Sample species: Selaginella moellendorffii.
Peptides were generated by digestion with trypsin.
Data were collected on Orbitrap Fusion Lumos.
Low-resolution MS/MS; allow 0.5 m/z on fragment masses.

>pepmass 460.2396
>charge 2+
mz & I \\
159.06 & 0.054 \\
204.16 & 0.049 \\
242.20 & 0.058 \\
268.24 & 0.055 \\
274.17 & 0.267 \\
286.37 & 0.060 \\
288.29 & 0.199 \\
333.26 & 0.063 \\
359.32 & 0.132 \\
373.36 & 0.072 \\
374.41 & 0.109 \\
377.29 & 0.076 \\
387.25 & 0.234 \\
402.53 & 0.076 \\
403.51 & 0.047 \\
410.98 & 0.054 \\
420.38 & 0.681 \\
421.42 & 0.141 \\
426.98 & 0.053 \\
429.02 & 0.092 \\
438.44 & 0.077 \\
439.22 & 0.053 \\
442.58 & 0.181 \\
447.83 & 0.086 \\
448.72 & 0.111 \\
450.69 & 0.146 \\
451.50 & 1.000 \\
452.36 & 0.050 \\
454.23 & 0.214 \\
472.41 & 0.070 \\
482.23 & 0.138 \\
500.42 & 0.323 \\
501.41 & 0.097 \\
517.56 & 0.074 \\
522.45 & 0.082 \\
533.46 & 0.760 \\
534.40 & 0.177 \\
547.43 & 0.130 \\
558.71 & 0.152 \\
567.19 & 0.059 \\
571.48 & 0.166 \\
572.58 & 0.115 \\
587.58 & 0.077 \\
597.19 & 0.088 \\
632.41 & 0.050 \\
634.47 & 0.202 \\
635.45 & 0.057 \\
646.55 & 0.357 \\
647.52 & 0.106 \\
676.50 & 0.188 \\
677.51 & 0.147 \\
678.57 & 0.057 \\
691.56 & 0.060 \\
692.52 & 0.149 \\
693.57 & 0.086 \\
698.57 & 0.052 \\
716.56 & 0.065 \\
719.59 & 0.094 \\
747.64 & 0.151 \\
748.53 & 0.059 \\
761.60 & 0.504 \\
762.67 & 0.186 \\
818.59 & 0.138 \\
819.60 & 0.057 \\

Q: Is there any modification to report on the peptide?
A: No, none.

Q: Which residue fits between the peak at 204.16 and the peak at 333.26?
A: It works out to 129.10, which fits glutamate (E) (residue mass 129.04).

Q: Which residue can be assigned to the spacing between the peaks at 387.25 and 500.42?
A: Difference 113.17, in line with leucine or isoleucine (L/I) (residue mass 113.08).

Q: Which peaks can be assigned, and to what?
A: y2 (204.16); y3 (333.26); y4 (420.38); y5 (533.46); y6 (646.55); y7 (761.60); y8 (818.59); b3 (274.17); b4 (387.25); b5 (500.42); b6 (587.58); b7 (716.56); b7-18 (698.57); a4 (359.32); a5 (472.41); p-18^2 (451.50); y4 M+1 (421.42); b5 M+1 (501.41); y5 M+1 (534.40); y6 M+1 (647.52); y7 M+1 (762.67); y8 M+1 (819.60)

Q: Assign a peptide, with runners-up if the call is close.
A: TGDLLSEGK
How sure: very high, 99%

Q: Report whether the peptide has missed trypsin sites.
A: No missed sites.

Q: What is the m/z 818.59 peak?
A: Peak at m/z 818.59, assigned y8: the last 8 residues (GDLLSEGK), charge 1+.

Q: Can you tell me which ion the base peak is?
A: At m/z 451.50 the ion is p-18^2, which denotes the whole peptide after loss of water.

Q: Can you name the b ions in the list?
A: b3, b4, b5, b6 and b7.